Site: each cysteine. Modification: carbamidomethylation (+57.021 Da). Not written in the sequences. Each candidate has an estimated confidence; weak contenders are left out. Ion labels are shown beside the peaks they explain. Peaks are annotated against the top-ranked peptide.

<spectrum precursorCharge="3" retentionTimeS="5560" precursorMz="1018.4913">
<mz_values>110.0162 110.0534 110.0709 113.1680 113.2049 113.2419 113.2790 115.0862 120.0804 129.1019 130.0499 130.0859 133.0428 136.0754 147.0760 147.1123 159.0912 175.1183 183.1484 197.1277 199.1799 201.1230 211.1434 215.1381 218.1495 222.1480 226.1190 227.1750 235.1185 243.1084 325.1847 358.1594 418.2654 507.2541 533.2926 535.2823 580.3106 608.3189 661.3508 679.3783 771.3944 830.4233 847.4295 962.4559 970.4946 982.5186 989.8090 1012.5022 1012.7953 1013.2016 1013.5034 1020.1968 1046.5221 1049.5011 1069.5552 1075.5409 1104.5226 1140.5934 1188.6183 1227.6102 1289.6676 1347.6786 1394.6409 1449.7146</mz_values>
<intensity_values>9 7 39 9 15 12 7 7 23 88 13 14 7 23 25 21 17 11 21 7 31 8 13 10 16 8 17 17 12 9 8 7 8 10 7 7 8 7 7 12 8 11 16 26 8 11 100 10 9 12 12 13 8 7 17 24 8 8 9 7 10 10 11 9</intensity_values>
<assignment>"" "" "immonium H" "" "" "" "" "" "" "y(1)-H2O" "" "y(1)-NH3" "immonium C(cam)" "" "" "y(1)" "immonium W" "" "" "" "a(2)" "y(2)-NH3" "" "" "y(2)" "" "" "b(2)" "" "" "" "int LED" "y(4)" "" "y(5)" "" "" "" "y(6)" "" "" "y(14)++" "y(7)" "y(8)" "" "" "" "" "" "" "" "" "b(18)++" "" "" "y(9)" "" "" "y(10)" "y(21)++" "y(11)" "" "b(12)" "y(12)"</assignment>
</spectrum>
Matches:
1. ILEDEPHSKDETPLCTLLDWQDSLAK (prob. 0.99)
Modified residues: only the fixed ones | Molecular formula: C133H209N33O47S | Calculated monoisotopic mass: 3052.4699 Da | Precursor mass error: -5.8 ppm | Intensity explained: 44% | Bonds covered: 14 of 25 | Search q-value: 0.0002 | Species: Homo sapiens | Observed mass: 3052.452 Da

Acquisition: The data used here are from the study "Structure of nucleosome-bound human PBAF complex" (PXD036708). The biological material was derived from Homo sapiens. The sample: strain: Expi293F; material: purified recombinant PBAF complex bound to acetylated nucleosome; treatment: DSS cross-linking with ADP-BeF3. Proteins were digested with trypsin. Run on Q Exactive, fragmented with HCD.